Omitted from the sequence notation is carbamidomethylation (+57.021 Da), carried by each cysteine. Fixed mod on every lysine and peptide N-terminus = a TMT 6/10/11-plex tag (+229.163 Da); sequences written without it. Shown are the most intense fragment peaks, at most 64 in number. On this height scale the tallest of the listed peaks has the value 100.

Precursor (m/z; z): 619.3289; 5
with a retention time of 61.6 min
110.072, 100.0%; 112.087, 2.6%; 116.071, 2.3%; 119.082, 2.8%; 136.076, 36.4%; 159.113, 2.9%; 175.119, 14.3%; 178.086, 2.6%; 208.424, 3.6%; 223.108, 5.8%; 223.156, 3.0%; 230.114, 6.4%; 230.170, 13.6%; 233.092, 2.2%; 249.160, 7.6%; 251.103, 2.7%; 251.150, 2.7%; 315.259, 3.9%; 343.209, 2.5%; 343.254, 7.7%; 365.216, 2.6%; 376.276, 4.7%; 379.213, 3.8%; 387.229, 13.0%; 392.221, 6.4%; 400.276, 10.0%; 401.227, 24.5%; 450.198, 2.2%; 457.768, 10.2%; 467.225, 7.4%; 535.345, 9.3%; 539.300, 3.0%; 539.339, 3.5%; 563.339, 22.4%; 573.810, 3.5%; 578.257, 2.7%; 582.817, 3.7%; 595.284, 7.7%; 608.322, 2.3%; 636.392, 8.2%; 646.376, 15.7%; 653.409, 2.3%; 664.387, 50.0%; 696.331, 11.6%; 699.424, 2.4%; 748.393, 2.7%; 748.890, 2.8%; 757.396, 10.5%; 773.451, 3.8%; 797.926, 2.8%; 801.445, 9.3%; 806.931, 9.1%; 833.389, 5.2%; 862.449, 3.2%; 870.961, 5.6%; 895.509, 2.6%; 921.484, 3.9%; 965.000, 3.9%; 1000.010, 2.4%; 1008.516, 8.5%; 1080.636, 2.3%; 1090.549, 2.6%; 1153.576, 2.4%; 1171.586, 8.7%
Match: LGYTHLYSSTQVSVRPLQHTQYER, very strong
PTMs: only the fixed ones | Formula: C135[13C]4H215N38[15N]O41 | Calculated mass: 3091.6042 Da | Precursor mass error: +1.3 ppm | Bonds covered: 18 of 23 | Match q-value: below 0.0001 | Organism: Homo sapiens | Neutral mass: 3091.608 Da
Matched peaks: 110.072 [H immonium], 112.087 [R-NH3 immonium], 136.076 [Y immonium], 175.119 [y1], 223.108 [internal-YS-CO], 223.156 [internal-HL-CO], 230.114 [internal-TQ], 230.170 [tag ion], 233.092 [internal-YS-H2O], 251.103 [internal-YS], 251.150 [internal-HL], 315.259 [a1], 343.209 [internal-SVR], 343.254 [b1], 392.221 [b5-H2O^2+], 400.276 [b2], 401.227 [b5^2+], 450.198 [y3-NH3], 457.768 [b6^2+], 467.225 [y3], 535.345 [a3], 539.300 [b7^2+], 563.339 [b3], 573.810 [b8-H2O^2+], 578.257 [y4-NH3], 582.817 [b8^2+], 595.284 [y4], 636.392 [a4], 646.376 [b4-H2O], 664.387 [b4], 696.331 [y5], 748.393 [y12-H2O^2+], 748.890 [y12-NH3^2+], 757.396 [y12^2+], 773.451 [a5], 797.926 [y13-H2O^2+], 801.445 [b5], 806.931 [y13^2+], 833.389 [y6], 862.449 [y14-NH3^2+], 870.961 [y14^2+], 921.484 [y15^2+], 965.000 [y16^2+], 1000.010 [y17-NH3^2+], 1008.516 [y17^2+], 1153.576 [y9-H2O], 1171.586 [y9]

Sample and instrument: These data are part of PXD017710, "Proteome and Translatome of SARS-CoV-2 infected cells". Taxonomy: Homo sapiens. Conditions of this sample: run type: fraction series; material: cells; fraction: 7. The enzyme used for digestion was trypsin. The instrument was Q Exactive HF, and the fragmentation method was HCD.